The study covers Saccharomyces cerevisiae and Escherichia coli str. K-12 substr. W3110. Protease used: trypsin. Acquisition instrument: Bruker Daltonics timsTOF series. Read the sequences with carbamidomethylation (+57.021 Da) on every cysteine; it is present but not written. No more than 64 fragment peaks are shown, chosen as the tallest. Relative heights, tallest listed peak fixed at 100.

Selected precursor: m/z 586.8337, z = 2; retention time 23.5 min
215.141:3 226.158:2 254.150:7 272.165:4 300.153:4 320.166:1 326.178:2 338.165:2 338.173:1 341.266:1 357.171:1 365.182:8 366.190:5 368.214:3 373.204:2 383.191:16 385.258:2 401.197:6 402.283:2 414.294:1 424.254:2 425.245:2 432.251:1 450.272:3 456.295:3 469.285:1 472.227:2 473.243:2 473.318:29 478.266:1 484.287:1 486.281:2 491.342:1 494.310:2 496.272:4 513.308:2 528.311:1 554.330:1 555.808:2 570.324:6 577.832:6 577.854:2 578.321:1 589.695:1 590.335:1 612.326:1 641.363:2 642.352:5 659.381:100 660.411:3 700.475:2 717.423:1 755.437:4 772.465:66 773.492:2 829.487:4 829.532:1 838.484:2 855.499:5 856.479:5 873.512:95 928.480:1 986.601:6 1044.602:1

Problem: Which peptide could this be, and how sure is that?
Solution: EGITIADAVKR (0.99)

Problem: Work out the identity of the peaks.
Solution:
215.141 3 unknown
226.158 2 unknown
254.150 7 unknown
272.165 4 unknown
300.153 4 b3
320.166 1 unknown
326.178 2 unknown
338.165 2 unknown
338.173 1 unknown
341.266 1 unknown
357.171 1 unknown
365.182 8 unknown
366.190 5 unknown
368.214 3 unknown
373.204 2 a4
383.191 16 b4-H2O
385.258 2 y3-NH3
401.197 6 b4
402.283 2 y3
414.294 1 unknown
424.254 2 unknown
425.245 2 unknown
432.251 1 unknown
450.272 3 unknown
456.295 3 y4-NH3
469.285 1 unknown
472.227 2 unknown
473.243 2 unknown
473.318 29 y4
478.266 1 unknown
484.287 1 unknown
486.281 2 unknown
491.342 1 unknown
494.310 2 unknown
496.272 4 b5-H2O
513.308 2 y10-H2O(2+)
528.311 1 unknown
554.330 1 unknown
555.808 2 unknown
570.324 6 unknown
577.832 6 prec-H2O(2+)
577.854 2 unknown
578.321 1 prec-NH3(2+)
589.695 1 unknown
590.335 1 unknown
612.326 1 unknown
641.363 2 y6-H2O
642.352 5 y6-NH3
659.381 100 y6
660.411 3 unknown
700.475 2 unknown
717.423 1 unknown
755.437 4 y7-NH3
772.465 66 y7
773.492 2 unknown
829.487 4 unknown
829.532 1 unknown
838.484 2 unknown
855.499 5 y8-H2O
856.479 5 y8-NH3
873.512 95 y8
928.480 1 unknown
986.601 6 y9
1044.602 1 unknown

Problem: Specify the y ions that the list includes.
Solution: y3, y4, y6, y7, y8 and y9.

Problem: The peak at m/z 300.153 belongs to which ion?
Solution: Ion: b3. m/z: 300.153. Corresponds to the first 3 residues (EGI), charge 1+.

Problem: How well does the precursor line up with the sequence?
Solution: Error -2.8 ppm vs. calculated m/z 586.8353.

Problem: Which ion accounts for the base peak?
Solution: What appears at m/z 659.381 is y6, namely the last 6 residues (ADAVKR), charge 1+.